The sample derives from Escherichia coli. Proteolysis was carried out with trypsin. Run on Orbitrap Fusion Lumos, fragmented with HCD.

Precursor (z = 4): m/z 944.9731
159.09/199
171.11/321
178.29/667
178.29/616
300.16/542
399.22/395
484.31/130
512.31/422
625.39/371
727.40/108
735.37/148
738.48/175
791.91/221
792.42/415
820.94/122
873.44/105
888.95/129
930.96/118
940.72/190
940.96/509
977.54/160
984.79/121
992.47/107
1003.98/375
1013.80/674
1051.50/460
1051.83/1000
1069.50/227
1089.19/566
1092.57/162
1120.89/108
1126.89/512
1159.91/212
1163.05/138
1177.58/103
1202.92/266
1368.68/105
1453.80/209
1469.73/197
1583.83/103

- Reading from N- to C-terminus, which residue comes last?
  Lysine, i.e. K.

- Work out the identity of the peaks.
  159.09 = imm(W) | 171.11 = b2 | 300.16 = b3 | 399.22 = b4 | 484.31 = a5 | 512.31 = b5 | 625.39 = b6 | 727.40 = b13^2 | 735.37 = y13^2 | 738.48 = b7 | 791.91 = y14^2 | 792.42 = y7 | 873.44 = y15^2 | 940.72 = p-17^4 | 940.96 = p-17^4 M+1 | 977.54 = y9 | 984.79 = y24^3 | 1003.98 = y17^2 | 1013.80 = y25^3 | 1051.50 = y26^3 | 1051.83 = y26^3 M+1 | 1069.50 = y18^2 | 1089.19 = y27^3 | 1092.57 = y10 | 1126.89 = y28^3 | 1159.91 = y29^3 | 1202.92 = y30^3 | 1368.68 = y12 | 1453.80 = b13 | 1469.73 = y13

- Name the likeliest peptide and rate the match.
  GIEVLLLSDRIDEWMM[Oxidation]NYLTEFDGKPFQSVSK
How sure: 0.90
Not ruled out: GIEVLLLSDRIDEWM[Oxidation]MNYLTEFDGKPFQSVSK 0.10
Localization is not certain.

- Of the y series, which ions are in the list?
  y7, y9, y10, y12, y13, y14, y15, y17, y18, y24, y25, y26, y27, y28, y29 and y30.

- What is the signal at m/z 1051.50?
  The peak at m/z 1051.50 is assigned to y26^3, which represents the last 26 residues (LSDRIDEWMMNYLTEFDGKPFQSVSK), charge 3+.